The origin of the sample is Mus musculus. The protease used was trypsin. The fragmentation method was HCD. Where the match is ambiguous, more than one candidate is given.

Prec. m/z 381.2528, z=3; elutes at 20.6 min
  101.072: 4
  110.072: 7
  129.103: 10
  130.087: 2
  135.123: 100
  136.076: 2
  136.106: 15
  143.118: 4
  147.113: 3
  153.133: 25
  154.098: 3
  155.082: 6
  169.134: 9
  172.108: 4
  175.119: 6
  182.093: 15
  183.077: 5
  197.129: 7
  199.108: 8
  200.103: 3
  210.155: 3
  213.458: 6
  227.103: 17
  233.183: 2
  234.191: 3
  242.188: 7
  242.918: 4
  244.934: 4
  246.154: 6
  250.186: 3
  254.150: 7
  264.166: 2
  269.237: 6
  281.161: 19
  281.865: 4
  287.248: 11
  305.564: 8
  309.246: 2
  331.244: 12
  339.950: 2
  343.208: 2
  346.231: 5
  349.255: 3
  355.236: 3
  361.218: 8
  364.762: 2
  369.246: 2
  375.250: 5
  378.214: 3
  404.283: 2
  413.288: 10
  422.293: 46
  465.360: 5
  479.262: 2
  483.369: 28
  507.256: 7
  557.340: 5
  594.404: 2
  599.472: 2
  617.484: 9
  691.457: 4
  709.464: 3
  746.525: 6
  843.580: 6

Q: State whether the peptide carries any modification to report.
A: Yes, this peptide has a heavy SILAC label on K6, a heavy SILAC label on K9 and a heavy SILAC label on K10.

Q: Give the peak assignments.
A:
153.133 y_1+
287.248 y_2+
483.369 y_4+
242.188 y_4++
617.484 y_5+
309.246 y_5++
746.525 y_6+
843.580 y_7+
422.293 y_7++
281.865 y_7+++
200.103 b_2+
135.123 y_1-H2O+
136.106 y_1-NH3+
269.237 y_2-H2O+
465.360 y_4-H2O+
364.762 y_6-H2O++
413.288 y_7-H2O++
182.093 b_2-H2O+
183.077 b_2-NH3+
281.161 b_3-H2O+
378.214 b_4-H2O+
507.256 b_5-H2O+
101.072 a_1+
172.108 a_2+
375.250 prec-H2O+++
169.134 internal-VP-CO
197.129 internal-VP
199.108 internal-PE-CO
227.103 internal-PE
234.191 internal-VK(+6.02)
246.154 internal-EK(+6.02)-H2O
264.166 internal-EK(+6.02)
331.244 internal-K(+6.02)PV
343.208 internal-PEK(+6.02)-H2O
361.218 internal-PEK(+6.02)
557.340 internal-PEK(+6.02)PV
691.457 internal-PEK(+6.02)PVK(+6.02)

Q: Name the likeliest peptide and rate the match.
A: QAVPEK(+6.02)PVK(+6.02)K(+6.02), firm, 99%